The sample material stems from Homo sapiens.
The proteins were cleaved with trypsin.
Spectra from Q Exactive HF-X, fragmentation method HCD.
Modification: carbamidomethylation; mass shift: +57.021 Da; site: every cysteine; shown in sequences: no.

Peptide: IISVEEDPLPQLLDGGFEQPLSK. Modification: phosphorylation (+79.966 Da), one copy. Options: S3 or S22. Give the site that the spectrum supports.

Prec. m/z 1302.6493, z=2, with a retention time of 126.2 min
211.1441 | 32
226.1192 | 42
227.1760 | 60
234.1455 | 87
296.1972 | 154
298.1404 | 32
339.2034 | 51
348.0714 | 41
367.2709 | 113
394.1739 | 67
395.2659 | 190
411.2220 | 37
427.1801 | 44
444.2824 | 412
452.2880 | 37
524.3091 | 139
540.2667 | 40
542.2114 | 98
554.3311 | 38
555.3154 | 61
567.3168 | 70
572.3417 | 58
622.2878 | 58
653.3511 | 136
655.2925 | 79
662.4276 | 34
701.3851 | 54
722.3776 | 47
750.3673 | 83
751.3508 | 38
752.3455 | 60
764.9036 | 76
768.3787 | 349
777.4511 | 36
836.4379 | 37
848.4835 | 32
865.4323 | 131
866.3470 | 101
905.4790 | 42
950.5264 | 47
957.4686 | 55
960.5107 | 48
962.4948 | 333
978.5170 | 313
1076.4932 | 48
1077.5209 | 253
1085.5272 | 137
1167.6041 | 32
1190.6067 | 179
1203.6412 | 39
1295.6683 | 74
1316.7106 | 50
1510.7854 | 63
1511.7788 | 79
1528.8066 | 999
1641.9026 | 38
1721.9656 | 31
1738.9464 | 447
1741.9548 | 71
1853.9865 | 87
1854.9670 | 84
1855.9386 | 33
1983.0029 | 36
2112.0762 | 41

With the modification at S3, the peptide reads IIS[Phospho]VEEDPLPQLLDGGFEQPLSK. y4 at 444.2824, y14 at 1528.8066 and y16 at 1738.9464 will fit S3 but will not fit S22.

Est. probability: 99%
Fragment matches:
211.14	int. PL
226.12	int. PQ
227.18	b2
234.15	y2
296.20	b3-H3PO4
339.20	int. LPQ
394.17	b3
395.27	b4-H3PO4
444.28	y4
452.29	int. LPQL
524.31	b5-H3PO4
554.33	y5-H2O
555.32	y5-NH3
567.32	int. PQLLD
572.34	y5
622.29	b5
653.35	b6-H3PO4
662.43	int. PLPQLL
701.39	y6
764.90	y14 2+
768.38	b7-H3PO4
865.43	b8-H3PO4
866.35	b7
905.48	y8
962.49	y9
978.52	b9-H3PO4
1076.49	b9
1077.52	y10
1190.61	y11
1203.64	b11-H3PO4
1316.71	b12-H3PO4
1510.79	y14-H2O
1511.78	y14-NH3
1528.81	y14
1641.90	y15
1738.95	y16
1853.99	y17
1983.00	y18
2112.08	y19